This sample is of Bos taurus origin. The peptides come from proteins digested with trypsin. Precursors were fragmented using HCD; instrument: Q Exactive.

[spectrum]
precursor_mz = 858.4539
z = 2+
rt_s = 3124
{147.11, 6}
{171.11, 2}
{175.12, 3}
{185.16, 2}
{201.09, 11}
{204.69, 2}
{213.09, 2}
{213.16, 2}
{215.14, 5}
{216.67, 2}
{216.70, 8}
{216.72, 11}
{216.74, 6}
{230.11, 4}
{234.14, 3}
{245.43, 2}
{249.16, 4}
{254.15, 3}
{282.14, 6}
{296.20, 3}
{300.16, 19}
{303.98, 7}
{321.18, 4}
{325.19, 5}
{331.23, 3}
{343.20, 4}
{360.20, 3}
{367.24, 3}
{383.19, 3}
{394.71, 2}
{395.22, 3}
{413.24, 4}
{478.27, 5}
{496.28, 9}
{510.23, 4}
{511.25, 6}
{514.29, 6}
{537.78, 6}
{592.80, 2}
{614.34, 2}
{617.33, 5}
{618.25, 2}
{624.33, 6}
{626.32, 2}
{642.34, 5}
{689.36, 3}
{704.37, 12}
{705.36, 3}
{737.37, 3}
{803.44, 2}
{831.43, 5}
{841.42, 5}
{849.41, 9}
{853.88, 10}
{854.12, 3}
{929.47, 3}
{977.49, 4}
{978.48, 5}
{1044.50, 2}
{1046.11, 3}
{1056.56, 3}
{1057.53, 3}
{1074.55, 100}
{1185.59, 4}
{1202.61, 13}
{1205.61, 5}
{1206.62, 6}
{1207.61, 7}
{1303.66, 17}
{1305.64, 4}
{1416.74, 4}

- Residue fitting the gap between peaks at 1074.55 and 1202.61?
  A residue mass of 128.06, that of glutamine (Q), matches the observed gap of 128.06.

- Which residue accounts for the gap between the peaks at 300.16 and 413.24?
  The separation is 113.08, consistent with leucine or isoleucine (L/I) at residue mass 113.08.

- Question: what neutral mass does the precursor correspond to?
  1714.893 Da, which is the difference m/z − 1.00728 multiplied by 2.

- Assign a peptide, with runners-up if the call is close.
  Q[Deamidated]AVLTQPSSVSGSLGQR
Confidence: 0.99

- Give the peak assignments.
  int(AV) (171.11); y1 (175.12); int(VL-CO) (185.16); b2 (201.09); int(VL) (213.16); int(LT) (215.14); int(TQ) (230.11); b3-H2O (282.14); b3 (300.16); int(LTQ-H2O) (325.19); int(LTQ) (343.20); y3 (360.20); b4-H2O (395.22); b4 (413.24); b5-H2O (496.28); b5 (514.29); y11++ (537.78); y12-H2O++ (592.80); y6 (617.33); b6-H2O (624.33); b6 (642.34); y7 (704.37); y8 (803.44); y10 (977.49); y11-H2O (1056.56); y11-NH3 (1057.53); y11 (1074.55); y12-NH3 (1185.59); y12 (1202.61); y13 (1303.66); y14 (1416.74)